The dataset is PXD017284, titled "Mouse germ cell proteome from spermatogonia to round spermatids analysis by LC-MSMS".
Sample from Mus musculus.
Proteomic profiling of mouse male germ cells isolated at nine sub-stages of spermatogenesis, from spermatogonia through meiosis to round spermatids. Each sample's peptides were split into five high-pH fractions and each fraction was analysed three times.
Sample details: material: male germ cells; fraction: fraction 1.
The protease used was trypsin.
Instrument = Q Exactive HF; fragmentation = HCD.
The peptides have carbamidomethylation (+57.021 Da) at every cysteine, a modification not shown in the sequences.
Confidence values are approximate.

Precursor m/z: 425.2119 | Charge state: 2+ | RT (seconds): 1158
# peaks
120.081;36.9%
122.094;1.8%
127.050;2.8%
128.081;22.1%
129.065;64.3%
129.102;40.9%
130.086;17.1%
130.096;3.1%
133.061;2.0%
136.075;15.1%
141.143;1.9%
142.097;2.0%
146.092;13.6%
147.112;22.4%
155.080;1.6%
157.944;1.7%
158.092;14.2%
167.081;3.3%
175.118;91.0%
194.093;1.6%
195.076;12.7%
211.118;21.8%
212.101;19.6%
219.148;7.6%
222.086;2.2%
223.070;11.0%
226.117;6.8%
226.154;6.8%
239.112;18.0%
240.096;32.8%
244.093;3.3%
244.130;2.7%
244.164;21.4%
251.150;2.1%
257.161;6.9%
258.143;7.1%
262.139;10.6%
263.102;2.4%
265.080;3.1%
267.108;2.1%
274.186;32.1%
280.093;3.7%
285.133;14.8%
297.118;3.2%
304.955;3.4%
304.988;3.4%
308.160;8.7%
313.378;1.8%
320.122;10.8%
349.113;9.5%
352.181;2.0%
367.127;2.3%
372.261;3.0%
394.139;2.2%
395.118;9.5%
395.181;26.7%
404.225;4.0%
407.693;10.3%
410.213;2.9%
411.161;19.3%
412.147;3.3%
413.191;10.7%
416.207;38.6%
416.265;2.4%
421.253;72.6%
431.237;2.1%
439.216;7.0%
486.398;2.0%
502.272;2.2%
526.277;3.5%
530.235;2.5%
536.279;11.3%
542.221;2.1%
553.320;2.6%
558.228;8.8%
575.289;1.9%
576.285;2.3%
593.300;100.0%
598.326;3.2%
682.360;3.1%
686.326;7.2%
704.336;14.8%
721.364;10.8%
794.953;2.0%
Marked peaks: [(175.118, "y1 +R"), (274.186, "y2 +V"), (421.253, "y3 +F"), (536.279, "y4 +D"), (593.300, "y5 +G"), (721.364, "y6 +Q"), (158.092, "y1-NH3"), (257.161, "y2-NH3"), (404.225, "y3-NH3"), (575.289, "y5-H2O"), (704.336, "y6-NH3"), (352.181, "y6-H2O++"), (239.112, "b2-H2O"), (240.096, "b2-NH3"), (297.118, "b3-NH3"), (411.161, "b4-H2O"), (412.147, "b4-NH3"), (558.228, "b5-H2O"), (416.207, "p-H2O++"), (263.102, "int. DF"), (320.122, "int. GDF"), (120.081, "F immonium")]
Match: QQGDFVR
Certainty: 0.99
Chemical formula: C36H56N12O12
Calculated monoisotopic mass: 848.4141 Da
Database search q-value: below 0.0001
Order taken from the database: none